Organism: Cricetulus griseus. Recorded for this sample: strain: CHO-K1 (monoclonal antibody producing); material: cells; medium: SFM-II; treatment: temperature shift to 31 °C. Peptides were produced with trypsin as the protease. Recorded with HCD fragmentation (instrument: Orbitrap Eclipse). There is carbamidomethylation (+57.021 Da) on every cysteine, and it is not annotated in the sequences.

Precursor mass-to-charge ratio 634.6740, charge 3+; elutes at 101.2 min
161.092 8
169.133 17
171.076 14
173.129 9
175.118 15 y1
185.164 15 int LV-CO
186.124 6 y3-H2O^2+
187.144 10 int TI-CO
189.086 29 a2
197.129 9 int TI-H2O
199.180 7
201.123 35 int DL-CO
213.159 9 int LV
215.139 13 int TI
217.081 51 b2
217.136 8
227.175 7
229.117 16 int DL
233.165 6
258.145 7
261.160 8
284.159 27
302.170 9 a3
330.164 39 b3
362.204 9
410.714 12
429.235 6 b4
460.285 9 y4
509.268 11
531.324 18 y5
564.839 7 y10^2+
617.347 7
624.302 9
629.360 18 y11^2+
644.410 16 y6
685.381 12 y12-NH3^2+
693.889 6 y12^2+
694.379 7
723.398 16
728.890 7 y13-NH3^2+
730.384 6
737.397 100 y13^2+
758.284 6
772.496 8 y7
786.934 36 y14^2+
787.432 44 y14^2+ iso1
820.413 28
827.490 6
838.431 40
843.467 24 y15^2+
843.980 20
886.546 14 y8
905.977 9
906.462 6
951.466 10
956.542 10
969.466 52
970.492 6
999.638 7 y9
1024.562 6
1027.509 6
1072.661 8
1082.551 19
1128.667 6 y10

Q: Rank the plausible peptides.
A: TDLVSEEELNKLAATIR, probability 99%